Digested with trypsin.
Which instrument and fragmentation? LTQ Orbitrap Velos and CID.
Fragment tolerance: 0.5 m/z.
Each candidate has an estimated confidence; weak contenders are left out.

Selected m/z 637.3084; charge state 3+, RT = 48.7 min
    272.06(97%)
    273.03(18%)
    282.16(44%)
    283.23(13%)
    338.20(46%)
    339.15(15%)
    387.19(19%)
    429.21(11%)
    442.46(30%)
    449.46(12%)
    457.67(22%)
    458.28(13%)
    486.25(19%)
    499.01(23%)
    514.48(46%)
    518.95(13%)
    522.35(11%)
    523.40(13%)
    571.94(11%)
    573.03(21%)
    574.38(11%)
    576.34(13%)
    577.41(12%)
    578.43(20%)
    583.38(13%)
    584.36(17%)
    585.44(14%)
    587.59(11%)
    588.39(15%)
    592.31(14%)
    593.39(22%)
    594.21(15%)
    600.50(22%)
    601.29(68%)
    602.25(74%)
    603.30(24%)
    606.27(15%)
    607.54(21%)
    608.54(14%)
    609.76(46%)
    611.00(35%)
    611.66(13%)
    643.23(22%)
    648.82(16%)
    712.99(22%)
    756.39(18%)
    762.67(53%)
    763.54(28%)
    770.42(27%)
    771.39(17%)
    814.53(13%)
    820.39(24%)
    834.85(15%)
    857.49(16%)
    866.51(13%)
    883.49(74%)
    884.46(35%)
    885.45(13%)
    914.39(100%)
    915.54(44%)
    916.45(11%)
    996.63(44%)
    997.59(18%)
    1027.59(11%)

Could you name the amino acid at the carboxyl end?
Arginine (R)

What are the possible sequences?
  LQAEAQELLGY(ph)QVDPR: 99%

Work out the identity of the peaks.
272.06,y2 +PR
387.19,y3 +D
486.25,y4 +V
857.49,y6 +Y(ph)Q
429.21,y6^2
914.39,y7 +G
1027.59,y8 +L
514.48,y8^2
834.85,y14^2
770.42,b7
883.49,b8 +L
442.46,b8^2
996.63,b9 +L
499.01,b9^2
648.82,b11^2 +GY(ph)
712.99,b12^2 +Q
762.67,b13^2 +V
771.39,b7+i
884.46,b8+i
915.54,y7+i
997.59,b9+i

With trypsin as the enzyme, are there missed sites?
None present.

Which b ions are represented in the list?
b7, b8, b9, b11, b12 and b13.

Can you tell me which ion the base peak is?
The ion observed at m/z 914.39 is y7. It represents the last 7 residues (GYQVDPR), charge 1+.

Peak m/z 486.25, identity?
Peak m/z 486.25 -> y4: the last 4 residues (VDPR), charge 1+.